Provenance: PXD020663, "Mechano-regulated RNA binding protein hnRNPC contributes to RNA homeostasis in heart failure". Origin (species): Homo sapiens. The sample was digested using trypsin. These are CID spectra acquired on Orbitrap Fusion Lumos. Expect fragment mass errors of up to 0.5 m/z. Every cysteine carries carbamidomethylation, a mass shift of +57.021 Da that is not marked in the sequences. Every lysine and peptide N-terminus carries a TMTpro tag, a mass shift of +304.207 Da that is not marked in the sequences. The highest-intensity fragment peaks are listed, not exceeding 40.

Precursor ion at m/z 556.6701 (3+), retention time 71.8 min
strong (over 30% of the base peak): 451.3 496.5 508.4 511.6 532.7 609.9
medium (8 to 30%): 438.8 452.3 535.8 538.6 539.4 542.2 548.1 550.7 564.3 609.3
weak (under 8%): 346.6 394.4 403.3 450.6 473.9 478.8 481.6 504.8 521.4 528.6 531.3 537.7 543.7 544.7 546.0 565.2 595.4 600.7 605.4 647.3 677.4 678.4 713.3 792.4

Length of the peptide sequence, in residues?
Its length is 9 residues.

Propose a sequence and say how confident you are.
HYSLADLLK
Match confidence: 99%

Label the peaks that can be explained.
b6++ 496.5 | y7++ 532.7 | y1 451.3 | b8++ 609.3 | y2 564.3 | precursor-H2O+++ 550.7 | b5++ 438.8 | y1 isotope 452.3 | y2 isotope 565.2 | y4 792.4 | y3 677.4 | b4++ 403.3 | y3 isotope 678.4 | b2 605.4

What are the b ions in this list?
b2, b4, b5, b6 and b8.